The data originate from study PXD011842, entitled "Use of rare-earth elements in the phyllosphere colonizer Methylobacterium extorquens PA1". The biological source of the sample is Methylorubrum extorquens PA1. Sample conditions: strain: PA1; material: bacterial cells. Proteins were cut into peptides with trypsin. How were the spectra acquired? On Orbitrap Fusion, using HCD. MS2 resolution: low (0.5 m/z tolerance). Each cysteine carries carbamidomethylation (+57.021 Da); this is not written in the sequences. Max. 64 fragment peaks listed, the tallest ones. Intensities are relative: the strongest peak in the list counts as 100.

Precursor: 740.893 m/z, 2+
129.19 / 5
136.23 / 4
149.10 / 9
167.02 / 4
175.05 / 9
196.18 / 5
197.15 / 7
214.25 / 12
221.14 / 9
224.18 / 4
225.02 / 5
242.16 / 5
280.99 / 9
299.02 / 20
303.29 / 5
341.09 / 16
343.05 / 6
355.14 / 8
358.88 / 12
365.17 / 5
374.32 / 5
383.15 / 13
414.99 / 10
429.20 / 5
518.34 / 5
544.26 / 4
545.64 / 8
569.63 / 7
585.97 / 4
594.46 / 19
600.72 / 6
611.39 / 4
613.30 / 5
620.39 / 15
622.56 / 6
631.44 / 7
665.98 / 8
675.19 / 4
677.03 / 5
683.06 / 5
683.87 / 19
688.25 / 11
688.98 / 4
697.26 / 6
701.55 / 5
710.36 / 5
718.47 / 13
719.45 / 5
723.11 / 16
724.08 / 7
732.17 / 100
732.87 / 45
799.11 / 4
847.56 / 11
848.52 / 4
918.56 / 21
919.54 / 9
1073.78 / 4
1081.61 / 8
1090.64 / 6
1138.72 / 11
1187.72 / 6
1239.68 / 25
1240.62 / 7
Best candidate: QLTGYAESSGIAKR (99%)
Modifications: none; Matched intensity: 54%; Backbone bonds with an ion: 12 of 13
Peak labels: 732.17 (prec-H2O^2), 732.87 (prec-NH3^2), 1239.68 (y(12)), 918.56 (y(9)), 620.39 (y(12)^2), 718.47 (y(7)), 383.15 (b(4)-NH3), 214.25 (a(2)), 1138.72 (y(11)), 847.56 (y(8)), 175.05 (y(1)), 919.54 (y(9) 13C), 1081.61 (y(10)), 1240.62 (y(12) 13C), 631.44 (y(6)), 1090.64 (b(11)-NH3), 374.32 (y(3)), 719.45 (y(7) 13C), 303.29 (y(2)), 242.16 (b(2)), 677.03 (y(13)^2), 224.18 (b(2)-H2O), 544.26 (y(5)), 848.52 (y(8) 13C), 136.23 (imm Y)